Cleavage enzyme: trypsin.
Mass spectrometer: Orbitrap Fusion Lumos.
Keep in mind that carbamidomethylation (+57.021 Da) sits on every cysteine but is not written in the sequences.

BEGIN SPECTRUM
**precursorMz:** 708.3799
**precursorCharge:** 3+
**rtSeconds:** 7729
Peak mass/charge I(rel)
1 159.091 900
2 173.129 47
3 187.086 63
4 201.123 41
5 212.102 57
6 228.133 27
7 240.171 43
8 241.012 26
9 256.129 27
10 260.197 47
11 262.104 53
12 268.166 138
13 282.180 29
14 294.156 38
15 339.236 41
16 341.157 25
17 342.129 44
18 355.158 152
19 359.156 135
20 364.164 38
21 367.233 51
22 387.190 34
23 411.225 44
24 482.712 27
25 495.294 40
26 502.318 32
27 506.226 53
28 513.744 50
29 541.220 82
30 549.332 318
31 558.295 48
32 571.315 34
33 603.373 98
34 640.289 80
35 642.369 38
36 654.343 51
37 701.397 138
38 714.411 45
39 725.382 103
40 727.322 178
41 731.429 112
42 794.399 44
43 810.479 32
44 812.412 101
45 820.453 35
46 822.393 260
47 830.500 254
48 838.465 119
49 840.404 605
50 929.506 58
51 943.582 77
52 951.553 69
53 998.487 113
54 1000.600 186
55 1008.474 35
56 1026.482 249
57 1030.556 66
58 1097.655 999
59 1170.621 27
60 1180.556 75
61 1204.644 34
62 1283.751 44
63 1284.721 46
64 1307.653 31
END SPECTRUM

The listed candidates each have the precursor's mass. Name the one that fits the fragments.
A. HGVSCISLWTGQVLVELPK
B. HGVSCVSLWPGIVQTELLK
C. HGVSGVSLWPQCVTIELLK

HGVSCVSLWPGIVQTELLK, candidate B. b and y ions matched: 2 for A, 20 for B and 3 for C.

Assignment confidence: 99%
Fragment annotation: 159.091 = immonium W | 173.129 = SL-CO internal | 201.123 = SL internal | 228.133 = VQ internal | 260.197 = y2 | 262.104 = b5-H2O^2+ | 268.166 = PGI internal | 294.156 = b3 | 355.158 = b7-H2O^2+ | 359.156 = QTE internal | 364.164 = b7^2+ | 367.233 = PGIV internal | 495.294 = PGIVQ internal | 502.318 = y4 | 513.744 = b9^2+ | 541.220 = b5 | 549.332 = y10^2+ | 603.373 = y5 | 640.289 = b6 | 642.369 = y11^2+ | 714.411 = y6-NH3 | 727.322 = b7 | 731.429 = y6 | 812.412 = a8 | 822.393 = b8-H2O | 830.500 = y7 | 840.404 = b8 | 943.582 = y8 | 998.487 = a9 | 1000.600 = y9 | 1008.474 = b9-H2O | 1026.482 = b9 | 1097.655 = y10 | 1180.556 = b11 | 1283.751 = y11